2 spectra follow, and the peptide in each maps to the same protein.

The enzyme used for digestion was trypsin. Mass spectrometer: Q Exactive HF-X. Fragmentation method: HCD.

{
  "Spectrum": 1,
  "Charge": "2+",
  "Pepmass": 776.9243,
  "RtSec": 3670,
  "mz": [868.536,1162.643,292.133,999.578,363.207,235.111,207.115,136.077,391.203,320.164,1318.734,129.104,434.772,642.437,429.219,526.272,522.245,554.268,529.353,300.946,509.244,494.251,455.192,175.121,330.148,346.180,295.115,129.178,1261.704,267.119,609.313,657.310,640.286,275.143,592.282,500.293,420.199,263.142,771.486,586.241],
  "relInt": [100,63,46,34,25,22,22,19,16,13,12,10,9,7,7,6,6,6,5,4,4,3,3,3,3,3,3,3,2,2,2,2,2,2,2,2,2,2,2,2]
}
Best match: AYGVYMPELGLLAR (high)
Ions assigned:
imm(Y): 136.08
y1: 175.12
a2: 207.12
b2: 235.11
int VY: 263.14
int YM-CO: 267.12
b3: 292.13
int YM: 295.12
int YGV: 320.16
a4: 363.21
b4: 391.20
y8++: 434.77
y9++: 500.29
a5: 526.27
y5: 529.35
b5: 554.27
y6: 642.44
y7: 771.49
y8: 868.54
y9: 999.58
y10: 1162.64
y11: 1261.70
y12: 1318.73

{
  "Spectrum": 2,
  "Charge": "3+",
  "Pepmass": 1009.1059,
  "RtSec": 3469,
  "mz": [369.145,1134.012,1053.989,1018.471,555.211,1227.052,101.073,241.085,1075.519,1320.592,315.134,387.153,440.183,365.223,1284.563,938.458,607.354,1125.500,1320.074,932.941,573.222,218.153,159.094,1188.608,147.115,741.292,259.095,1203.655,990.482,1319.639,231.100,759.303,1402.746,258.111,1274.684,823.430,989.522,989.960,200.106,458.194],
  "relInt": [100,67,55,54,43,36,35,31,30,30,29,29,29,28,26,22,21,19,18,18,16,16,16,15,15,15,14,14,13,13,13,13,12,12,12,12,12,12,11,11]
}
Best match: EEQADWC[Carbamidomethyl]AGNGVEMEMLHDTDLEFAK (high)
Ions assigned:
imm(Q): 101.07
y1: 147.12
imm(W): 159.09
int QA: 200.11
y2: 218.15
a2: 231.10
b2-H2O: 241.09
int EQ: 258.11
b2: 259.10
int QAD: 315.13
y3: 365.22
b3-H2O: 369.15
b3: 387.15
b4-H2O: 440.18
b4: 458.19
b5-H2O: 555.21
b5: 573.22
y5: 607.35
b6-H2O: 741.29
b6: 759.30
y7: 823.43
y16++: 932.94
y8: 938.46
y17++: 989.96
y18++: 1018.47
y19++: 1053.99
y9: 1075.52
y20-NH3++: 1125.50
y20++: 1134.01
y10: 1188.61
y21++: 1227.05
y22++: 1284.56
y11: 1319.64
y23++: 1320.07

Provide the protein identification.
Thiol peroxidase (tpx, A0AAW9K8T2, Carnobacterium maltaromaticum).

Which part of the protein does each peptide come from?
EEQADWCAGNGVEMEMLHDTDLEFAK (87-112), AYGVYMPELGLLAR (113-126).

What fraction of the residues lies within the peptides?
25% of the protein: 40 of 163 residues.